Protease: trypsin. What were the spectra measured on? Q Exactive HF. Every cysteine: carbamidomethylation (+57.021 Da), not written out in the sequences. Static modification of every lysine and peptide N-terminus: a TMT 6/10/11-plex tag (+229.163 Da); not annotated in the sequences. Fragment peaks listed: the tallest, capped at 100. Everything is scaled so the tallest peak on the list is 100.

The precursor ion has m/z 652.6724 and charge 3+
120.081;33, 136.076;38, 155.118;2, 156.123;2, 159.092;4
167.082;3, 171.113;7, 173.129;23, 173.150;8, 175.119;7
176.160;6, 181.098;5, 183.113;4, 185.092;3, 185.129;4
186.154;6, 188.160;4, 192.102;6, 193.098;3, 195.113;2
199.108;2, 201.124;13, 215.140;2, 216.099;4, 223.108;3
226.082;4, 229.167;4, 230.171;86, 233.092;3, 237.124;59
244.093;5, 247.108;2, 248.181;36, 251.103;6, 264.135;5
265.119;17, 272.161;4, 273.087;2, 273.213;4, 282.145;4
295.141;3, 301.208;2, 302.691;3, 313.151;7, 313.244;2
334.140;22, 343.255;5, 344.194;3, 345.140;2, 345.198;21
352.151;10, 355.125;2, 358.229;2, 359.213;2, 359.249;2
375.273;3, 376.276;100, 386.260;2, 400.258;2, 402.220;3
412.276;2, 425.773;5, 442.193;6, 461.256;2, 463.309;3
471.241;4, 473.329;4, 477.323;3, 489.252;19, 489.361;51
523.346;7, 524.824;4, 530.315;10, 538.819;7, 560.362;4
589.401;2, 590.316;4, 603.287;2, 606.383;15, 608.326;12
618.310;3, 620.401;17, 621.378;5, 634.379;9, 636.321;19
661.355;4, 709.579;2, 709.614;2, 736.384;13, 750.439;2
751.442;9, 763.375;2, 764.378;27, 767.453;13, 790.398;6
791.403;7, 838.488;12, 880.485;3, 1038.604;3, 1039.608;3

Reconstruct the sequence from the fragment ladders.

The 3+ precursor at m/z 652.6724 corresponds to a neutral mass of 1954.995 Da.

y series (read from the C-terminus; start 19.018, water plus a proton):
y1 376.276: +357.258 = K(+229.16)
y2 489.361: +113.085 = L/I
y3 620.401: +131.040 = M
y4 751.442: +131.041 = M
y5 880.485: +129.043 = E
How far from the last y ion to MH+? 1075.52 = residues not identified by this step

Reading from the N-terminal end, the b series starts at a proton (1.007):
b1 345.198: +344.191 = a mass that would fit D, after taking off the terminal +229.16
b2 402.220: +57.022 = G
b3 489.252: +87.032 = S
b4 636.321: +147.069 = F
b5 764.378: +128.057 = Q

Joining the ladders at b 764.378 and y 880.485: 312.15 = residues not identified by this step

Combined: [gap 344.191]GSFQ[gap 312.15]EMMLK. These steps give only the mass of each gap. L stands for leucine or isoleucine, which have the same mass.

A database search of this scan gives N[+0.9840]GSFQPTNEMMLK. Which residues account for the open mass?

344.191 = [+229.1629]-N[+0.9840] (calculated 344.190)
312.15 = PTN (calculated 312.143)
Its calculated mass is 1954.990 Da, and the precursor gives 1954.995.

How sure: 99%
Assignments: 120.081 F immonium, 230.171 whole tag, 295.141 internal-PTN-H2O, 313.151 internal-PTN, 345.140 internal-TNE, 345.198 b1, 359.249 y1-NH3, 376.276 y1, 402.220 b2, 442.193 internal-PTNE, 461.256 a3, 471.241 b3-H2O, 489.252 b3, 489.361 y2, 608.326 a4, 618.310 b4-H2O, 620.401 y3, 636.321 b4, 736.384 a5, 751.442 y4, 764.378 b5, 880.485 y5